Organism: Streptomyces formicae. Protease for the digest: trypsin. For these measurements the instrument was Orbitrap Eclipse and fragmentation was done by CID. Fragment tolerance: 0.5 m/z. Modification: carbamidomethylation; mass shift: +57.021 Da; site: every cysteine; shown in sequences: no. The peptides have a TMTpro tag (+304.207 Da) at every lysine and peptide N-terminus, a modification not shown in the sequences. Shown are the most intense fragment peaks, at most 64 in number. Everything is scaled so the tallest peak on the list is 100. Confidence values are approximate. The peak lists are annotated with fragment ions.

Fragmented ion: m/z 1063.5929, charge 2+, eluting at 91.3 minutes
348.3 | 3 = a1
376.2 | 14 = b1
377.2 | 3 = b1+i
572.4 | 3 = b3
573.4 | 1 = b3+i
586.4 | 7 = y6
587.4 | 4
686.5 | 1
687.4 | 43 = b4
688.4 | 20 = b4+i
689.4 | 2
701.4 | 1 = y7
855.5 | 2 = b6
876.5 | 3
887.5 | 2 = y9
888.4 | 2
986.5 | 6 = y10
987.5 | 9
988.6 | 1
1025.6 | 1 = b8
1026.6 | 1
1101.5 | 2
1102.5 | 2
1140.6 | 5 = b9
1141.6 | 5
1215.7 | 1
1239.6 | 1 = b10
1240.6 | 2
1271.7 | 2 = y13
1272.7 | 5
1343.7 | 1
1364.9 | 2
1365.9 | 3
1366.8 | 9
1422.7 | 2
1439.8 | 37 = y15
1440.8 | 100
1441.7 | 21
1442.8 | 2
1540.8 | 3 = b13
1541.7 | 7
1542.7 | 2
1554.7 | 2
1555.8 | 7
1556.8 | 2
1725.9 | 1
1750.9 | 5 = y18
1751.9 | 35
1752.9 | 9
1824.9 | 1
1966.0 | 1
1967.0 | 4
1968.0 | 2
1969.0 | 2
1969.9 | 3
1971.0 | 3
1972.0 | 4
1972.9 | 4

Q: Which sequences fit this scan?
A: APVDPAGLDVSVDALVAGR
Chance of being right: 0.99

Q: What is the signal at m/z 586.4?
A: Identity of m/z 586.4: y6 - the last 6 residues (ALVAGR), charge 1+.

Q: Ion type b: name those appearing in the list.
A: b1, b3, b4, b6, b8, b9, b10 and b13.